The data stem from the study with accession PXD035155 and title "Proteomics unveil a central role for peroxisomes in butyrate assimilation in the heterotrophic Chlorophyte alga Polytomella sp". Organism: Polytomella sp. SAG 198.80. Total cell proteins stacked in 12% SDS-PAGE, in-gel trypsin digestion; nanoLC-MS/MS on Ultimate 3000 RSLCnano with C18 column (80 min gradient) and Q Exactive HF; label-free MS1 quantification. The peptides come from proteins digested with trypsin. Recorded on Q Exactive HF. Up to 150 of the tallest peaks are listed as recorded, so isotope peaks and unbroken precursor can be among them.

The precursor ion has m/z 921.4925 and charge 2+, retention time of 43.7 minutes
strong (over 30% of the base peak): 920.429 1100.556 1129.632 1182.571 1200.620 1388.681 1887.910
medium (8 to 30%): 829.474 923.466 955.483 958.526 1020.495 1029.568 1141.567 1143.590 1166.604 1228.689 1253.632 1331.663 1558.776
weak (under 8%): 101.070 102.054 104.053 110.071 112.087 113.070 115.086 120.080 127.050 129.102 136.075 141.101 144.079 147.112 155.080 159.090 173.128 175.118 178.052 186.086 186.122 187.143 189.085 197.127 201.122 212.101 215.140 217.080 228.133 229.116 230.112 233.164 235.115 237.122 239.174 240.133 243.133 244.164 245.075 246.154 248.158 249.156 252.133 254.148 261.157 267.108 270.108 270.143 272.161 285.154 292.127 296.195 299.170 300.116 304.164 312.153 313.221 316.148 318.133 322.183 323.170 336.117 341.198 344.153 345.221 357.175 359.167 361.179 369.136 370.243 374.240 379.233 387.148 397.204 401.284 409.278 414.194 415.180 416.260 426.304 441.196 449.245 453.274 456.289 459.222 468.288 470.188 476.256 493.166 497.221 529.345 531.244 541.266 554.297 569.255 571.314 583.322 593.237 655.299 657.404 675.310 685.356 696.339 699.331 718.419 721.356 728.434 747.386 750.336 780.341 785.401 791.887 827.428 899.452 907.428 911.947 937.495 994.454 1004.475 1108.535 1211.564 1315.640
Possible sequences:
  GLLGLGMGNAETAQLAVAR (99%)
Mods: none | Calculated monoisotopic mass: 1840.9829 Da | Mass error: -6.8 ppm | Intensity explained: 35% | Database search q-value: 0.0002 | Neutral mass: 1840.970 Da | Order not shown by the fragments: G1-L3, G4-L5
Identified fragments: immonium Q 101.070 | immonium E 102.054 | immonium M 104.053 | immonium R-NH3 112.087 | y1+ 175.118 | int(GLG) 228.133 | y2+ 246.154 | y3+ 345.221 | y4+ 416.260 | y5+ 529.345 | y6+ 657.404 | y7+ 728.434 | y17-H2O++ 827.428 | y8+ 829.474 | y9+ 958.526 | y10+ 1029.568 | y11+ 1143.590 | y12+ 1200.620 | y13+ 1331.663 | y14+ 1388.681 | y16+ 1558.776